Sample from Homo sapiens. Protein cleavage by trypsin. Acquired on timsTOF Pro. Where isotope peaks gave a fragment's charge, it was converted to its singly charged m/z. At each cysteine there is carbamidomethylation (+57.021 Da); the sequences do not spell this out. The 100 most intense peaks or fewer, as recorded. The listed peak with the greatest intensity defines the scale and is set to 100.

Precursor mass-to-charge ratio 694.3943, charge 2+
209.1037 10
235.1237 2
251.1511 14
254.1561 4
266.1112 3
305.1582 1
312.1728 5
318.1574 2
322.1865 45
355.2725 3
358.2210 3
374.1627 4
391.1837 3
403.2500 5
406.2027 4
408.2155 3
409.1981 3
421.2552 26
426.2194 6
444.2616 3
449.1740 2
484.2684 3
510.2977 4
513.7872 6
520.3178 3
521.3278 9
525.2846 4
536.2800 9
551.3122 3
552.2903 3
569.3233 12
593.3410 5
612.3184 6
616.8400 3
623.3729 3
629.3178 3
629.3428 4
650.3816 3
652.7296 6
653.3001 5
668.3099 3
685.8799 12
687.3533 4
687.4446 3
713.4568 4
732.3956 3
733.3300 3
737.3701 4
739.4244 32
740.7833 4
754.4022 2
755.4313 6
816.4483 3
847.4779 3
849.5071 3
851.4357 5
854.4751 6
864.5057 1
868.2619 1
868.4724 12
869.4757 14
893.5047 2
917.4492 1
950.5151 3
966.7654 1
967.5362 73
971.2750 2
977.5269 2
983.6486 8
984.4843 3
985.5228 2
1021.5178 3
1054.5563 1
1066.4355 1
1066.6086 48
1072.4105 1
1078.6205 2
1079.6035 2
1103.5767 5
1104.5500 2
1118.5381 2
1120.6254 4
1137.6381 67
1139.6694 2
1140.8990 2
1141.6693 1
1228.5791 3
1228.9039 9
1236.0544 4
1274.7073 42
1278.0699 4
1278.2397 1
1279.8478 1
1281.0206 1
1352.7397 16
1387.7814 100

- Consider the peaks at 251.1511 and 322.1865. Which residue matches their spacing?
  For a gap of 71.0354, the match is alanine (A), with residue mass 71.0371.

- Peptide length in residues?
  Peptide length = 12 residues.

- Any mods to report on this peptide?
  No, nothing to report.

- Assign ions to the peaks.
  312.1728 is y2, 426.2194 is y3, 525.2846 is y4, 739.4244 is y6, 868.4724 is y7, 967.5362 is y8, 484.2684 is y8^2, 1066.6086 is y9, 1137.6381 is y10, 569.3233 is y10^2, 1274.7073 is y11, 251.1511 is b2, 322.1865 is b3, 421.2552 is b4, 520.3178 is b5, 409.1981 is y3-NH3, 851.4357 is y7-NH3, 950.5151 is y8-NH3, 1120.6254 is y10-NH3, 629.3428 is y11-NH3^2, 403.2500 is b4-H2O, 732.3956 is b7-H2O, 685.8799 is precursor-NH3^2, 1387.7814 is precursor, 209.1037 is int HA

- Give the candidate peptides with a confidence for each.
  LHAVVETLVNHR
Probability correct: 99%